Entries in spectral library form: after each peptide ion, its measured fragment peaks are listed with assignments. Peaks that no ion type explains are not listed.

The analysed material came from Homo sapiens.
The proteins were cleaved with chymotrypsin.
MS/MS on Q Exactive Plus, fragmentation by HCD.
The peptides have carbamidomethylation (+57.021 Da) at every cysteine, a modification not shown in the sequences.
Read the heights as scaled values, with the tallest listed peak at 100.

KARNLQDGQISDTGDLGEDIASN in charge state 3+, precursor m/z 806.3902
102.055	3	imm E
133.061	100	y1
159.076	8	internal-TG
187.071	8	internal-GE
201.123	7	internal-IS
202.082	10	y2-H2O
203.066	40	y2-NH3
220.093	87	y2
229.118	6	internal-DL
245.077	3	internal-ED
273.119	14	y3-H2O
274.100	4	y3-NH3
291.130	21	y3
300.155	4	internal-LGE
301.115	3	internal-QDG
302.097	12	internal-GED
387.187	5	y4-NH3
413.731	4	b7^2
415.182	9	internal-DLGE
497.756	3	b9-NH3^2
506.270	12	b9^2
562.812	10	b10^2
606.334	3	b11^2
663.839	6	b12^2
688.276	6	y7-NH3
711.429	4	b6
714.365	4	b13^2
791.884	4	b15-NH3^2
800.389	39	b15^2
826.453	16	b7
847.922	3	b16-H2O^2
848.423	5	b16-NH3^2
856.931	23	b16^2
885.443	13	b17^2
949.964	11	b18^2
998.474	8	b19-H2O^2
998.969	13	b19-NH3^2
1007.478	97	b19^2
1011.536	7	b9
1055.014	4	b20-H2O^2
1055.513	6	b20-NH3^2
1064.020	20	b20^2
1090.533	5	b21-H2O^2
1099.538	20	b21^2
1124.619	7	b10
1134.549	4	b22-NH3^2
1143.055	6	b22^2
1326.680	6	b12
Certainty: very strong

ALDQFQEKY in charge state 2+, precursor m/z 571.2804
101.071	8	imm Q
102.055	8	imm E
120.081	20	imm F
136.076	21	imm Y
157.133	100	a2
182.081	22	y1
185.128	31	b2
201.123	13	internal-LD-CO
229.118	7	internal-LD
230.114	3	internal-QE-CO
240.134	15	internal-EK-H2O
244.092	19	internal-DQ
258.109	6	internal-QE
258.144	5	internal-EK
276.134	7	internal-QF
300.155	9	b3
310.176	16	y2
368.193	5	internal-QEK-H2O
386.203	3	internal-QEK
387.166	4	internal-FQE-H2O
391.160	7	internal-DQF
405.177	7	internal-FQE
421.207	4	y3-H2O
428.214	3	b4
439.219	9	y3
519.219	4	internal-DQFQ
549.268	6	y4-H2O
550.250	8	y4-NH3
567.277	6	y4
714.343	15	y5
824.393	4	y6-H2O
825.377	7	y6-NH3
842.406	8	y6
939.417	4	y7-H2O
940.400	5	y7-NH3
957.429	39	y7
Certainty: very strong

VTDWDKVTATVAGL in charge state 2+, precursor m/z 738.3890
101.071	8	internal-AG-CO
129.066	20	internal-AG
132.102	80	y1
159.091	21	imm W
171.112	26	y2-H2O
173.092	10	internal-TA
173.128	53	a2
183.112	13	b2-H2O
189.123	100	y2
201.123	62	b2
228.134	9	internal-VAG
254.148	11	internal-VTA-H2O
260.160	49	y3
272.159	11	internal-VTA
298.139	14	b3-H2O
316.150	20	b3
359.229	10	y4
474.236	12	a4
502.227	10	b4
550.273	70	b10-H2O^2
559.278	18	b10^2
599.807	11	b11-H2O^2
617.254	16	b5
745.349	23	b6
826.410	10	b7-H2O
844.417	39	b7
927.457	14	b8-H2O
945.467	18	b8
998.493	17	b9-H2O
1016.507	25	b9
1099.540	75	b10-H2O
1117.550	45	b10
1198.603	12	b11-H2O
1216.618	10	b11
Certainty: very strong